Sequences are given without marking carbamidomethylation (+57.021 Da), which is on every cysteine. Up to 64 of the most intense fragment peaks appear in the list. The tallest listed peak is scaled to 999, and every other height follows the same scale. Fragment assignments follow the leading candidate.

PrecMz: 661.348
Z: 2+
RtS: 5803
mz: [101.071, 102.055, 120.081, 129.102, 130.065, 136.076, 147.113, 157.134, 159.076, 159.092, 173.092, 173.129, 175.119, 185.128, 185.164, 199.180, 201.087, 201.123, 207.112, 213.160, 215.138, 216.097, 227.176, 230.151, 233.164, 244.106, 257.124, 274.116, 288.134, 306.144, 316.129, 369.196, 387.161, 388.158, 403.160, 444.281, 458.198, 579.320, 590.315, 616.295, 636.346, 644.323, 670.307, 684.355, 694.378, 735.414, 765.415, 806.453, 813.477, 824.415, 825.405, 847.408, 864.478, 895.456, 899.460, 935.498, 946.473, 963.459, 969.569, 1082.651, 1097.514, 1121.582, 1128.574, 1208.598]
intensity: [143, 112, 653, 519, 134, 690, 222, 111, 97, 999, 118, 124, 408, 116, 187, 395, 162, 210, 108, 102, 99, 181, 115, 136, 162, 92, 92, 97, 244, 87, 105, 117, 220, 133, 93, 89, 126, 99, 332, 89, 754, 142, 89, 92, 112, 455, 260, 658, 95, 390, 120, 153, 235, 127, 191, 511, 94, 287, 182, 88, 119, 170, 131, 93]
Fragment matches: immonium Q (101.07) | immonium E (102.06) | immonium Y (136.08) | immonium W (159.09) | a2 (173.13) | y1 (175.12) | b2 (201.12) | b3-H2O (369.20) | internal SWE (403.16) | y4 (579.32) | y5 (636.35) | y6 (735.41) | y7 (806.45) | y8 (935.50) | y9 (1121.58) | y10 (1208.60)
ID: LSWEAVGYQLR
Estimated confidence: very strong, 99%
Chemical formula: C61H92N16O17
Intensity explained: 41%
Measured neutral mass: 1320.681 Da
Order taken from the database: Y8-L10
Apparently also in the isolation window: NTESALASLDSAYASADVAK [z=3] - y1 (147.11) | b2 (216.10) | y6 (590.32) | b6 (616.30) | y8 (824.42) | y9 (895.46) | y11 (1097.51)

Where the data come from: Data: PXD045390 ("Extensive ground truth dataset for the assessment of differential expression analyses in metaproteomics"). The protein sample was treated with trypsin for digestion. These are HCD spectra acquired on Orbitrap Exploris 480.